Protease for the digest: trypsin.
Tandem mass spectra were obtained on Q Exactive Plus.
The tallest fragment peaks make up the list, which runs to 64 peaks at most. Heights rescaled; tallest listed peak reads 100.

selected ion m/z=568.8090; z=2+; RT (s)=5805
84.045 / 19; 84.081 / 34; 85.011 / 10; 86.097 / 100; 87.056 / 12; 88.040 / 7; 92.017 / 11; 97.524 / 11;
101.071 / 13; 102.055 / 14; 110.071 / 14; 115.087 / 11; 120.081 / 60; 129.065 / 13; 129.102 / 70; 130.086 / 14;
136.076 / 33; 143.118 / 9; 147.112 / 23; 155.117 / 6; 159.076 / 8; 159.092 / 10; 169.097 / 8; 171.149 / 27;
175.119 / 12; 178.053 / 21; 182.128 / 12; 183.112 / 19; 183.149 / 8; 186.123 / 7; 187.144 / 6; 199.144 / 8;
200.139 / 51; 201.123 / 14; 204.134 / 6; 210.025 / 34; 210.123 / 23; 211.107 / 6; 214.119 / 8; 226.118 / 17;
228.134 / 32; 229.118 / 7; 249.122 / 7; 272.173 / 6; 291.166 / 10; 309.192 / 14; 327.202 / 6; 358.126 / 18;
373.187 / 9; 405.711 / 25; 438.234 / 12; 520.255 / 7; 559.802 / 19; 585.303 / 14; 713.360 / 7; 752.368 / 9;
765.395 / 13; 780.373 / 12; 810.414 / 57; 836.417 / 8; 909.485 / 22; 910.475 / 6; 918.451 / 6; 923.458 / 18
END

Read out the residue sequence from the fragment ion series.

At charge 2+, a precursor m/z of 568.8090 gives a neutral mass of 1135.603 Da.

y series, read from the C-terminus, starting from water plus a proton (19.018):
y1 147.112: +128.094 = K
y2 204.134: +57.022 = G
y3 291.166: +87.032 = S
y4 438.234: +147.068 = F
y5 585.303: +147.069 = F
y6 713.360: +128.057 = Q
y7 810.414: +97.054 = P
y8 909.485: +99.071 = V
From the final y ion to the full peptide (MH+): 227.13 = possibly A + R, or L/I + N, or Q + V (order not shown)

Beginning at a proton (1.007), read the b ions from the N-terminus:
b2 228.134: +227.127 = possibly A + R, or L/I + N, or Q + V (order not shown)
b3 327.202: +99.068 = V

These steps get as far as (227.127 Da)VPQFFSGK, leaving the gaps open.

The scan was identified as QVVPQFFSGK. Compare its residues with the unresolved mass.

The gap of 227.127 is QV, calculated 227.127.
Peptide mass: 1135.603 Da (calculated).

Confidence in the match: very strong, 99%
Explained peaks: 129.102 (y1-H2O+); 120.081 (Imm-F); 810.414 (y7+); 200.139 (a2+); 84.081 (Imm-K-NH3); 228.134 (b2+); 405.711 (y7++); 147.112 (y1+); 210.123 (b2-H2O+); 909.485 (y8+); 559.802 (parent-H2O++); 84.045 (Imm-Q-NH3); 309.192 (b3-H2O+); 130.086 (y1-NH3+); 585.303 (y5+); 101.071 (a1+); 438.234 (y4+); 291.166 (y3+); 373.187 (int(PQF)); 186.123 (y2-H2O+); 520.255 (int(PQFF)); 713.360 (y6+); 327.202 (b3+); 204.134 (y2+); 211.107 (b2-NH3+)